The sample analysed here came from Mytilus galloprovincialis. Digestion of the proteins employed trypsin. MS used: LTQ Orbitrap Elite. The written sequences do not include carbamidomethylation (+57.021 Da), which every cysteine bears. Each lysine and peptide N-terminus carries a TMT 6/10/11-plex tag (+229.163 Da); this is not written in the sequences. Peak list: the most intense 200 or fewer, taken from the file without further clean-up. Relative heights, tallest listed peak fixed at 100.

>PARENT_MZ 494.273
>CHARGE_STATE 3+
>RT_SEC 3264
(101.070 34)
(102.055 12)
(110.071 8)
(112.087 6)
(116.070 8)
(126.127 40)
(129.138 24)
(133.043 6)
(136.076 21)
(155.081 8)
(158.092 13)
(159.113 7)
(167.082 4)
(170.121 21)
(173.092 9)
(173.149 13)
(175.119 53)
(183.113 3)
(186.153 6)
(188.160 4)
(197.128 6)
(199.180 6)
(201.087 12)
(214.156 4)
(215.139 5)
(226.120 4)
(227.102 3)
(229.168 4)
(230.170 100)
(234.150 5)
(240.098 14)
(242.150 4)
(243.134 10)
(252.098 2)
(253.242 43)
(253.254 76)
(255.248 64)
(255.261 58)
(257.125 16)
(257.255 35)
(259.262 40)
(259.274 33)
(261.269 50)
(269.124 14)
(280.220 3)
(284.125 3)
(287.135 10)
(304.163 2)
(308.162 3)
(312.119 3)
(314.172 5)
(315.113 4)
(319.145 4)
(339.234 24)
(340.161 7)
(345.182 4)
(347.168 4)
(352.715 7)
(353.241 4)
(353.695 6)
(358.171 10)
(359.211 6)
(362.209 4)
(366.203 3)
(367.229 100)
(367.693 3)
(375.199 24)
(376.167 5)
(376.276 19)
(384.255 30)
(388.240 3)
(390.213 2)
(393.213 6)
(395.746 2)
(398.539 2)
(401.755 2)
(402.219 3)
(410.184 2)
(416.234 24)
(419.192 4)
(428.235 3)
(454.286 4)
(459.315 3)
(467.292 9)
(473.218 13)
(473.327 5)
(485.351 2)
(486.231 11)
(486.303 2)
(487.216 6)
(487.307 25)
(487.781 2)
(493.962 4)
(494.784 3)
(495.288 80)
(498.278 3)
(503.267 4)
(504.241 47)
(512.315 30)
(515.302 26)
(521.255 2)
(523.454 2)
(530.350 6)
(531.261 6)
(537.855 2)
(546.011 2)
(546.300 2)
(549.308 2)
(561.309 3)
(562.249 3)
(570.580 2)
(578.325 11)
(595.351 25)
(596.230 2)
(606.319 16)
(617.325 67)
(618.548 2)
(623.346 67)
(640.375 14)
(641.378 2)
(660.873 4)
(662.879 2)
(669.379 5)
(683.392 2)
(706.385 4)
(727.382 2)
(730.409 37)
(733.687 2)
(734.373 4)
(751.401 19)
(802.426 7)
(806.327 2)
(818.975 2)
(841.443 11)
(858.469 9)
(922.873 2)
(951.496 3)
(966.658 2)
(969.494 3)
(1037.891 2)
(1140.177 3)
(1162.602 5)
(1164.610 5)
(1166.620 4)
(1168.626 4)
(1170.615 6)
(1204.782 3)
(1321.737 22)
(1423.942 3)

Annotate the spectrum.
175.119 is y1; 304.163 is y2; 375.199 is y3; 504.241 is y4; 617.325 is y5; 730.409 is y6; 858.469 is y7; 367.229 is b1; 623.346 is b3; 751.401 is b4; 158.092 is y1-NH3; 287.135 is y2-NH3; 358.171 is y3-NH3; 486.231 is y4-H2O; 487.216 is y4-NH3; 841.443 is y7-NH3; 969.494 is y8-NH3; 606.319 is b3-NH3; 734.373 is b4-NH3; 367.693 is b4-NH3^2; 339.234 is a1; 467.292 is a2; 595.351 is a3; 314.172 is internal IEA; 101.070 is Q immonium; 102.055 is E immonium; 110.071 is H immonium; 112.087 is R-NH3 immonium; 230.170 is tag ion; 126.127 is reporter; 129.138 is reporter

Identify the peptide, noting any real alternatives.
HQQQLIEAER - 99%

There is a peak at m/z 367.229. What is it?
The peak at m/z 367.229 is b1: the first residue (H), charge 1+.